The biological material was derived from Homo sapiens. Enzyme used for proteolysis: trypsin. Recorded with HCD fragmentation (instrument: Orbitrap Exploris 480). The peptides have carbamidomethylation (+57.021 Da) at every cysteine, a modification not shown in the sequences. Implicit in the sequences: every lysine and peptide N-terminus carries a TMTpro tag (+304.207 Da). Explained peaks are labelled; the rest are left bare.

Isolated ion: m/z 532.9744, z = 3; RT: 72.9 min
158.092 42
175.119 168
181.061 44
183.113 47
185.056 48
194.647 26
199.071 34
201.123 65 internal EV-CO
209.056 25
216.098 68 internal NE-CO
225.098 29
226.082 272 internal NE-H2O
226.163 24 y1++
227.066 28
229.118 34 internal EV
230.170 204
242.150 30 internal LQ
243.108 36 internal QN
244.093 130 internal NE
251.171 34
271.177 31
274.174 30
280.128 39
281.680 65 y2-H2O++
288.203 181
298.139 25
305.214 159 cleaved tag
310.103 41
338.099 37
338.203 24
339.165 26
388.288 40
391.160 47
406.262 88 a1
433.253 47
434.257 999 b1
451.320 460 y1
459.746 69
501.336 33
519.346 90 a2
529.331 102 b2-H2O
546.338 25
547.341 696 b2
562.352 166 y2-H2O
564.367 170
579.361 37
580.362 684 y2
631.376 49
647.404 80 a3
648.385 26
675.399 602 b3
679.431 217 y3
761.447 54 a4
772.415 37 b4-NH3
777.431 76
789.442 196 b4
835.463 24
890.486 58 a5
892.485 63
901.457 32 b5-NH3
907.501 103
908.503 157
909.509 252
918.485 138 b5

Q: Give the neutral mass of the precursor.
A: 1595.901 Da; that is (m/z − 1.00728) times 3.

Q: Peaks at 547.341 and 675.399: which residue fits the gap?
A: The gap equals 128.058 and corresponds to glutamine (Q), which has a residue mass of 128.059.

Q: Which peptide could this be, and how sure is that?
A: ELQNEVEK (99%)

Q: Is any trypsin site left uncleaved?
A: Count: 0.

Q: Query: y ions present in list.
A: y1, y2 and y3.